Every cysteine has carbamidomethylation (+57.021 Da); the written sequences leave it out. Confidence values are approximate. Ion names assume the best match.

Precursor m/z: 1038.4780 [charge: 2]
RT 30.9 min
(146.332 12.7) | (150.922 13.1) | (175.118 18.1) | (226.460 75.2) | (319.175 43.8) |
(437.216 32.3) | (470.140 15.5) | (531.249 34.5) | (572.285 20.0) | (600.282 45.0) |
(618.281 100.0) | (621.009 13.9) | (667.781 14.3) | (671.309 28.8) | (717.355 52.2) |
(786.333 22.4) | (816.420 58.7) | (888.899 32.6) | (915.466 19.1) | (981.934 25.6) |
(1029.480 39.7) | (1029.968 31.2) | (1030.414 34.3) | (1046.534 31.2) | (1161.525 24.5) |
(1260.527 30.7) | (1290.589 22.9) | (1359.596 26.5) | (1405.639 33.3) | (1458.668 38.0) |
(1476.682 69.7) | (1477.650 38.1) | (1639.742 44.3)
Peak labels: 175.118 = y1+ +R; 319.175 = y3+ +SG; 531.249 = y5+ +PD; 618.281 = y6+ +S; 717.355 = y7+ +V; 816.420 = y8+ +V; 1046.534 = y10+ +MV; 1290.589 = y12+ +ED; 1405.639 = y13+ +D; 1476.682 = y14+ +A; 1639.742 = y15+ +Y; 888.899 = y16++ +H; 981.934 = y18++ +GE; 437.216 = b4+; 600.282 = b5+ +Y; 671.309 = b6+ +A; 786.333 = b7+ +D; 1030.414 = b9+ +ED; 1260.527 = b11+ +MV; 1359.596 = b12+ +V; 1458.668 = b13+ +V; 572.285 = y11-H2O++; 1029.480 = prec-H2O++; 1029.968 = prec-NH3++
Leading candidate: IGEHYADEDMVVVSPDSGR, 90%
Mods: none
Chemical formula: C87H134N24O33S
Calculated monoisotopic mass: 2074.9266 Da
Share of listed intensity explained: 80%
Bonds covered: 13 of 18
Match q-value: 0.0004
Observed mass: 2074.941 Da
Specificity: one end was not made by the enzyme
Stretches of unproven order: G2-E3, E8-D9, M10-V11, P15-D16, S17-G18

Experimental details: The study examines the function of DivIVA-domain proteins of Mycobacterium smegmatis, here the interaction partners of Msm5083 in lipid biogenesis. Anti-FLAG immunoprecipitates from a strain expressing 3XFLAG-tagged Msm5083 and from a control strain carrying the empty 3XFLAG vector, both grown 12 h, were compared in four biological replicates each. Sample conditions: organism: Mycobacterium smegmatis; material: cell lysate immunoprecipitate; treatment: anti-FLAG pull-down; time: 12 h growth. Enzymatic digestion was performed using trypsin. Which instrument and fragmentation? orbitrap and HCD.